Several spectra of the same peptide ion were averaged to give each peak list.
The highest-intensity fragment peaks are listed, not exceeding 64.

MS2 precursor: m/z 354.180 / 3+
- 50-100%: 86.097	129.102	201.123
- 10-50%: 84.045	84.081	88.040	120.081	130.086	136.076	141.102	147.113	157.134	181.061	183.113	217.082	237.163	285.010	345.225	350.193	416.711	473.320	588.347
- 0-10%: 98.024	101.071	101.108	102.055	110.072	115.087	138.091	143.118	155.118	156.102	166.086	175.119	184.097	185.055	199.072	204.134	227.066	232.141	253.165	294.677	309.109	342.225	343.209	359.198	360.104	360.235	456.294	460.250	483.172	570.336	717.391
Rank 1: DLDEDIRGK (very high)
Mods: none
Formula: C43H73N13O18
Theoretical neutral mass: 1059.5197 Da
Intensity explained: 70%
From protein: Hypoxanthine phosphoribosyltransferase (hpt, P0A9M2)
Residues: 85-93
Fragment ions: a(2) (201.123), imm. L/I (86.097), y(1)-H2O (129.102), imm. K-NH3 (84.081), y(5) (588.347), y(4)²⁺ (237.163), y(4) (473.320), y(1) (147.113), y(6)-H2O²⁺ (350.193), a(1) (88.040), y(1)-NH3 (130.086), y(7)²⁺ (416.711), imm. E-H2O (84.045), imm. E (102.055), y(3) (360.235), y(6)²⁺ (359.198), internal-DED (360.104), y(5)²⁺ (294.677), y(2) (204.134), y(3)-NH3 (343.209), y(3)-H2O (342.225), y(6) (717.391), y(5)-H2O (570.336), y(4)-NH3 (456.294), imm. K (101.108)

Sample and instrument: Source organism: Escherichia coli. The data were collected using HCD fragmentation.